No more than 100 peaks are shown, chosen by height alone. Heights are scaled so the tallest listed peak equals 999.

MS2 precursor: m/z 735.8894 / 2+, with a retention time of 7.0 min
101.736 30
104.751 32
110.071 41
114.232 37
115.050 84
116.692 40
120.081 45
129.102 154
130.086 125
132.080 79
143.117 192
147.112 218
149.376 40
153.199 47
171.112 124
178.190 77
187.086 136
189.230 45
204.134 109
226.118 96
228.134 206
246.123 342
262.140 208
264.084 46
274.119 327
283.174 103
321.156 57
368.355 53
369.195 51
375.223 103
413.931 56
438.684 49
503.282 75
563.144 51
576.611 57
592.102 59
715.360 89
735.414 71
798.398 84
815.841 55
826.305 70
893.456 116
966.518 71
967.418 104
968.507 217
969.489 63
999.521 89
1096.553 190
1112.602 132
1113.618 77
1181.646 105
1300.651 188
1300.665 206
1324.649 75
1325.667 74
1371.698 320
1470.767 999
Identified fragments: 1470.767 precursor; 1371.698 y12; 147.112 y1; 262.140 y2; 228.134 b3; 1300.665 y11; 143.117 a2; 1096.553 b10; 129.102 y1-H2O; 1112.602 y9; 130.086 y1-NH3; 171.112 b2; 375.223 y3; 715.360 y6; 999.521 y8; 503.282 y4
Rank 1: VAGMLQRPDQLDK (prob. 0.99)
PTMs: none | Molecular formula: C62H107N19O20S | Calculated monoisotopic mass: 1469.7660 Da | Mass error: -1.2 ppm | Bond coverage: 10 of 12 | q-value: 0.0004

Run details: Peptides were generated by digestion with trypsin. Analysis was carried out on Orbitrap Fusion Lumos.